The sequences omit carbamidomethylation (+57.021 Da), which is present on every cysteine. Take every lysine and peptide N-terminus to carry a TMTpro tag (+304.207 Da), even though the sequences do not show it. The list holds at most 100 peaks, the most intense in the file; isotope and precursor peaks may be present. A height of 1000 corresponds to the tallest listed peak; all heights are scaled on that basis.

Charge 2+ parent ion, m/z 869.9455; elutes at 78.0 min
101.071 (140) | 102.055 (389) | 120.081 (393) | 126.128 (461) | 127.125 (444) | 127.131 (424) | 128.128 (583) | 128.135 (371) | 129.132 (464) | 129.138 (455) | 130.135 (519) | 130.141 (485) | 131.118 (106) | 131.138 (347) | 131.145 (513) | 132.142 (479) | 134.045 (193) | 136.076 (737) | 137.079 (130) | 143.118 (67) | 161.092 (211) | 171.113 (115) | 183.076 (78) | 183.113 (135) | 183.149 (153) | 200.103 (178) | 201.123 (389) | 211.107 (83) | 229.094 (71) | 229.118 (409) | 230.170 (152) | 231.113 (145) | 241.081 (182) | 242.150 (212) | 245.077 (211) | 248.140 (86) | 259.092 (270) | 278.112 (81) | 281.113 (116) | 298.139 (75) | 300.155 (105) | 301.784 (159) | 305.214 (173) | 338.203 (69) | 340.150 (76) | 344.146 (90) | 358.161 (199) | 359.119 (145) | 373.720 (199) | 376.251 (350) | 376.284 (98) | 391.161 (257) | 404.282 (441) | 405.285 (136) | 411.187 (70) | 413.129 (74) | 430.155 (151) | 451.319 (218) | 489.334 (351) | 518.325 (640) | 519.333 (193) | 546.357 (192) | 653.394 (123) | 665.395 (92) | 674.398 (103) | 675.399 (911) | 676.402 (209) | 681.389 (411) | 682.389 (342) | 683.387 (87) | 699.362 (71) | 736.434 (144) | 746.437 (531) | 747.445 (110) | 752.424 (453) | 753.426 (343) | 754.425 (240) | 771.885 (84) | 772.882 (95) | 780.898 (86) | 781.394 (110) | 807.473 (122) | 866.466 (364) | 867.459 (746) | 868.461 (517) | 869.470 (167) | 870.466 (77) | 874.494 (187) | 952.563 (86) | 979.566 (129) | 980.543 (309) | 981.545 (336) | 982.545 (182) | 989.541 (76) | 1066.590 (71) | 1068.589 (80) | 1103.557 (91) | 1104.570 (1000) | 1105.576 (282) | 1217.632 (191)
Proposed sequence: ALGEAQDDILQFD
Assignment confidence: 99%
Monoisotopic mass: 1737.8746 Da | Precursor mass error: +1.1 ppm | Measured neutral mass: 1737.876 Da
Matched peaks: y2 (281.113), b1 (376.251), b2 (489.334), b3 (546.357), b4 (675.399), b5 (746.437), b6 (874.494), b9 (1217.632), y3-H2O (391.161), int(LGE) (300.155), int(DDI) (344.146), int(QDD) (359.119), int(AQDD) (430.155), imm Q (101.071), imm E (102.055), imm F (120.081), tag ion (305.214), reporter (126.128), reporter (127.125), reporter (127.131), reporter (128.128), reporter (128.135), reporter (129.132), reporter (129.138), reporter (130.135), reporter (130.141), reporter (131.138), reporter (131.145), reporter (132.142), b4+i (676.402), b5+i (747.445)

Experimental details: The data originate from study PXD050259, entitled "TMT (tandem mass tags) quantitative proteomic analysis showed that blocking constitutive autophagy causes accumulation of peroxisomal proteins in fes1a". The sample originates from Arabidopsis thaliana. The sample: material: seedlings; medium: MS solid medium. Peptides were produced with trypsin as the protease. Instrument: Q Exactive HF; fragmentation: HCD.